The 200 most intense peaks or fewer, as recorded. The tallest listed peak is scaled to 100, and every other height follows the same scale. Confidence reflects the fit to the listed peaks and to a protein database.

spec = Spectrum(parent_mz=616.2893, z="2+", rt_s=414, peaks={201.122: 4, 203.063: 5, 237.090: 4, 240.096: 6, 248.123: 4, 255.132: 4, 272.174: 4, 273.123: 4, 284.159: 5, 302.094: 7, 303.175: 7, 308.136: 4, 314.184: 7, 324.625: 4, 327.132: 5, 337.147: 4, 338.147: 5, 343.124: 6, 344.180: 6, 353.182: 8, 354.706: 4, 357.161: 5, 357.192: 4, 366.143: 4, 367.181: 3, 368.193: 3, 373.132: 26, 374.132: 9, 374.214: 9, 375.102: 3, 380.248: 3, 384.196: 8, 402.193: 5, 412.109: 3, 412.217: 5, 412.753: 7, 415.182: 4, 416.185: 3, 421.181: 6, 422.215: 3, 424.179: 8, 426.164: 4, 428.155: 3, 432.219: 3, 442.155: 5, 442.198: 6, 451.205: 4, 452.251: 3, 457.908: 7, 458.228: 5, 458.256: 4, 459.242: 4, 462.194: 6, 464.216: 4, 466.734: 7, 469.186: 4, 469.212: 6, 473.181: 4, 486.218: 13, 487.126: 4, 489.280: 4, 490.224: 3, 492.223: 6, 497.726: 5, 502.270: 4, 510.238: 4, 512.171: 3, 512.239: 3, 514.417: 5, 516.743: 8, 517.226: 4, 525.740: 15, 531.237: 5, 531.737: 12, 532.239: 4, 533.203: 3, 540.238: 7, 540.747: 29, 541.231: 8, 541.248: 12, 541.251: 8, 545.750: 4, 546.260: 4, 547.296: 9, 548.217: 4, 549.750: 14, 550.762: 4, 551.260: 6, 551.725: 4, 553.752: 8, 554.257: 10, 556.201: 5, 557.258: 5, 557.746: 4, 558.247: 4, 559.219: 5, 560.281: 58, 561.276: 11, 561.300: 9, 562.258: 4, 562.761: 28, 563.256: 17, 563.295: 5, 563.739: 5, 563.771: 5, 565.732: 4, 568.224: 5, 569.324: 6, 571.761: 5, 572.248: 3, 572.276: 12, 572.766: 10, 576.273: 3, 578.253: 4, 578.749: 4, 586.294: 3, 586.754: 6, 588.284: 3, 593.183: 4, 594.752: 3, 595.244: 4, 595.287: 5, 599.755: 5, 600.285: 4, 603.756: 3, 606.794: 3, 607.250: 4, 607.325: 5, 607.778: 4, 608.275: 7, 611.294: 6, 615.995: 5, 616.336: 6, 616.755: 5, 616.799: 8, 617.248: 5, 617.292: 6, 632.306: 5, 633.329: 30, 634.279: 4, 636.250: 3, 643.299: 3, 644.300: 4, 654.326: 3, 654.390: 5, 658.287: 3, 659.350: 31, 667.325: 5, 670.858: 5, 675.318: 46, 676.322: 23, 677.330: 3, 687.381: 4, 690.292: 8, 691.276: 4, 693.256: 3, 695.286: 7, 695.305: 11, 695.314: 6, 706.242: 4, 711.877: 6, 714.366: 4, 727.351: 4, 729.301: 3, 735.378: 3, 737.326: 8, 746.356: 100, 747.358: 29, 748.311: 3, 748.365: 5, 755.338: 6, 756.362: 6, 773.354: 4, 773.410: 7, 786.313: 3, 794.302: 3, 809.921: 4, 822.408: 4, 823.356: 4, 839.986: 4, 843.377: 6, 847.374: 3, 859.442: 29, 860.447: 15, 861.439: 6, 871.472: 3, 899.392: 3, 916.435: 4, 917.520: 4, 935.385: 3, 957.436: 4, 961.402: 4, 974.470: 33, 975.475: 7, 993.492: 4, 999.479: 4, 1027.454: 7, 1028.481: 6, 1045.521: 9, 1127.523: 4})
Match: DAADIADWAQR
Est. probability: 99%
Modified residues: none
Molecular formula: C52H78N16O19
Calculated monoisotopic mass: 1230.5629 Da
Intensity explained: 27%
Cleavages seen: 7 of 10
Protein's organism: Acetivibrio thermocellus
Explained peaks: 240.096 (b(3)-H2O), 303.175 (y(2)), 357.192 (y(3)-NH3), 373.132 (b(4)), 374.132 (b(4) M+1), 374.214 (y(3)), 415.182 (internal-DIAD), 486.218 (b(5)), 557.258 (b(6)), 607.778 (p-NH3^2+), 658.287 (y(5)-NH3), 675.318 (y(5)), 676.322 (y(5) M+1), 677.330 (y(5) M+2), 746.356 (y(6)), 747.358 (y(6) M+1), 748.365 (y(6) M+2), 859.442 (y(7)), 860.447 (y(7) M+1), 957.436 (y(8)-NH3), 974.470 (y(8)), 975.475 (y(8) M+1), 1028.481 (y(9)-NH3), 1045.521 (y(9))

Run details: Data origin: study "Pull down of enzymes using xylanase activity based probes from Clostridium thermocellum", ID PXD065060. The biological material was derived from Acetivibrio thermocellus DSM 2360. Sample details: strain: DSM 2360; material: secretome; medium: MTC medium with cellobiose. Digestion: trypsin. Instrument used: timsTOF HT.